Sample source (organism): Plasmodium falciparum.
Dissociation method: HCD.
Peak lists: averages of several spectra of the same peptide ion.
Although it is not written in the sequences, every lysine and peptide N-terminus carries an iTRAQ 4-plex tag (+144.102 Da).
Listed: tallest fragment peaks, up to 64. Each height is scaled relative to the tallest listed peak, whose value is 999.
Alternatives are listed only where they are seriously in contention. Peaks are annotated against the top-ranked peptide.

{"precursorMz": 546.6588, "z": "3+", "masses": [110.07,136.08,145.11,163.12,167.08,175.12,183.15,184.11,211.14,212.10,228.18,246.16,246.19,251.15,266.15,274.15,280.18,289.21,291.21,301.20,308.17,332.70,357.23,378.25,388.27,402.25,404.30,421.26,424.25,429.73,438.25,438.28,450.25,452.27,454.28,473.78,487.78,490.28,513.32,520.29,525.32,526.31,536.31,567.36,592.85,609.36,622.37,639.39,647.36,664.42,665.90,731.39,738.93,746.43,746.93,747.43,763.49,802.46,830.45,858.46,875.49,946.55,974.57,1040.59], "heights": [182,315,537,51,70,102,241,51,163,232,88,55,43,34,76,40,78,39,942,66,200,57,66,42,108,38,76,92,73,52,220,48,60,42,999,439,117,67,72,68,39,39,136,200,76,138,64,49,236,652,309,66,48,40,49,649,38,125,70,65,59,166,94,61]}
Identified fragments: 291.21 = y(1) +K; 454.28 = y(2) +Y; 567.36 = y(3) +I; 664.42 = y(4) +P; 763.49 = y(5) +V; 609.36 = y(9)²⁺; 665.90 = y(10)²⁺ +I; 308.17 = b(1) +Y; 421.26 = b(2) +I; 332.70 = b(4)²⁺ +SR; 875.49 = b(6) +PN; 438.25 = b(6)²⁺; 487.78 = b(7)²⁺ +V; 536.31 = b(8)²⁺ +P; 592.85 = b(9)²⁺ +I; 490.28 = b(3)-H2O; 647.36 = b(4)-NH3; 858.46 = b(6)-NH3; 429.73 = b(6)-NH3²⁺; 280.18 = a(1); 183.15 = internal PI-CO; 184.11 = internal PN-CO; 211.14 = internal PI; 212.10 = internal PN; 357.23 = internal ISR; 424.25 = internal NVPI; 136.08 = immonium Y; 145.11 = cleaved tag
Possible identities:
* YISRPNVPIYK - 0.99
Modified residues: only the fixed ones
Calculated mass: 1636.9544 Da
Cleavages seen: 8 of 10